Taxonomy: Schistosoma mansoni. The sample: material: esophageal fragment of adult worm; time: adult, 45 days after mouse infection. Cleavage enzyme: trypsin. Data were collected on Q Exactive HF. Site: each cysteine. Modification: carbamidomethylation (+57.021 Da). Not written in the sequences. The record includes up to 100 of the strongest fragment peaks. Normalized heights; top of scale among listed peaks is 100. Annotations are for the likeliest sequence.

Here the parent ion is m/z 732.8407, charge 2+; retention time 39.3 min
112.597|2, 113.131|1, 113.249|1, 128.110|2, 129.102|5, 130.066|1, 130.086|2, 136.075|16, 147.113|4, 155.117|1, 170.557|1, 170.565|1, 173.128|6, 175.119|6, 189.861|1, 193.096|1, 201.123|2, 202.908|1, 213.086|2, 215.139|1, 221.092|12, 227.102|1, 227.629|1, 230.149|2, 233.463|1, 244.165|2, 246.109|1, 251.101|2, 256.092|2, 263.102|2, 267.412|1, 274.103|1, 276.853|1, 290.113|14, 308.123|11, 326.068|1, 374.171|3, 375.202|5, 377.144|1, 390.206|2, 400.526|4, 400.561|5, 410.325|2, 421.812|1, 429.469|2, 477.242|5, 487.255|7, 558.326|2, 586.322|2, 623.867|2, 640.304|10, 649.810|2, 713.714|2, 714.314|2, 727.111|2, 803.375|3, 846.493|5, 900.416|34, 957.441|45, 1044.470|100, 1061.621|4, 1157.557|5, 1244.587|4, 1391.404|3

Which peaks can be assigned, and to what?
175.119 -> y1 +R | 390.206 -> y3 +SQ | 477.242 -> y4 +S | 640.304 -> y5 +Y | 900.416 -> y7 +PY | 957.441 -> y8 +G | 1044.470 -> y9 +S | 1157.557 -> y10 +I | 1244.587 -> y11 +S | 221.092 -> b2 +YG | 308.123 -> b3 +S | 290.113 -> b3-18 | 193.096 -> a2 | 173.128 -> int. SI-28 | 201.123 -> int. SI | 251.101 -> int. YS | 136.075 -> Y immonium

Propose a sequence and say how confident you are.
YGSISGPYYSSQR
Confidence: 99%